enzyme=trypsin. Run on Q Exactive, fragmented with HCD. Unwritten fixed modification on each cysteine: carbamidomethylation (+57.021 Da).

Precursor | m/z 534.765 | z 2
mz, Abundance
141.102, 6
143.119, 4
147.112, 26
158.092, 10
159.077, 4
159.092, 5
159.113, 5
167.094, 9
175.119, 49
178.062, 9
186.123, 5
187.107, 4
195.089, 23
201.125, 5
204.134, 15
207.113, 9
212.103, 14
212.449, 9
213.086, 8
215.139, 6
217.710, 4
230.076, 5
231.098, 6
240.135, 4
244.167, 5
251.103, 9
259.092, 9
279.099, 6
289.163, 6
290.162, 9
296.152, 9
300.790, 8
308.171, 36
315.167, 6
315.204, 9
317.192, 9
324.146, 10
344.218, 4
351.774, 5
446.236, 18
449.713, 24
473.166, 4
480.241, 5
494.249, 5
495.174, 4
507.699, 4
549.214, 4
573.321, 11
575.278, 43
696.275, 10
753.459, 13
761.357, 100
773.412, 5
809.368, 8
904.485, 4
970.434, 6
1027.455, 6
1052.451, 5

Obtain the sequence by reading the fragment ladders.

Precursor m/z = 534.765, charge = 2+, neutral mass = 1067.515 Da.

y ladder from the C-terminus, baseline water + proton = 19.018:
y1 175.119: +156.101 = R
y3 317.192: +142.073 = a gap consistent with A + A
y4 446.236: +129.044 = E
y5 575.278: +129.042 = E
y6 761.357: +186.079 = W
From: last y ion; to: whole peptide (MH+); difference: 307.17 = an unread stretch

The b ladder begins at 1.007 (a proton) and is read from the N-terminus:
b(n) 308.171: +307.164 = an unread stretch
b(n) 494.249: +186.078 = W

What the steps support is {307.164}WEE{142.073}R; they leave the rest open.

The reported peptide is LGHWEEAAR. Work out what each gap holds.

Gap 307.164 -> LGH (307.164)
Gap 142.073 -> AA (142.074)
Total: 1067.515 Da calculated, 1067.515 Da from the precursor.

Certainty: very high
Labelled peaks:
ion	m/z
a2	143.119
y1-NH3	158.092
Imm-W	159.092
internal GH-CO	167.094
y1	175.119
internal GH	195.089
internal EE-CO	231.098
internal EE	259.092
b3-H2O	290.162
internal HW-CO	296.152
b3	308.171
y3	317.192
internal HW	324.146
y4	446.236
y7++	449.713
b4	494.249
y5	575.278
y6	761.357